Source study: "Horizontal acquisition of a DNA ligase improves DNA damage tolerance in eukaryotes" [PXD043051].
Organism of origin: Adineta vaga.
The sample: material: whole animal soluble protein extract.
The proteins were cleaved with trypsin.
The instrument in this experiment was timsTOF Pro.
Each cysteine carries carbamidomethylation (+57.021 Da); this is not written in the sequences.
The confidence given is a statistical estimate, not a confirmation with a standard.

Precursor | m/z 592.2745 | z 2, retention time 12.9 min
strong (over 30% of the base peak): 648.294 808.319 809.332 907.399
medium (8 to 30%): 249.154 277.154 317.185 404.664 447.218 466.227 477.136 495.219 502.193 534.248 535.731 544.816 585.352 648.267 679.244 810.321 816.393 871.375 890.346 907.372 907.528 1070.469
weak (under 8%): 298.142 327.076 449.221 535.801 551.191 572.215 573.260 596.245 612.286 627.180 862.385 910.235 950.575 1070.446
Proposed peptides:
1. IYVCGGSDGQK [99%]
Molecular formula: C49H78N14O18S
Monoisotopic mass: 1182.5339 Da
Precursor error: +0.4 ppm
Share of listed intensity explained: 48%
What each peak is: 447.218: y4 | 534.248: y5 | 648.294: y7 | 808.319: y8 | 404.664: y8++ | 907.399: y9 | 1070.446: y10 | 535.731: y10++ | 277.154: b2 | 573.260: y6-H2O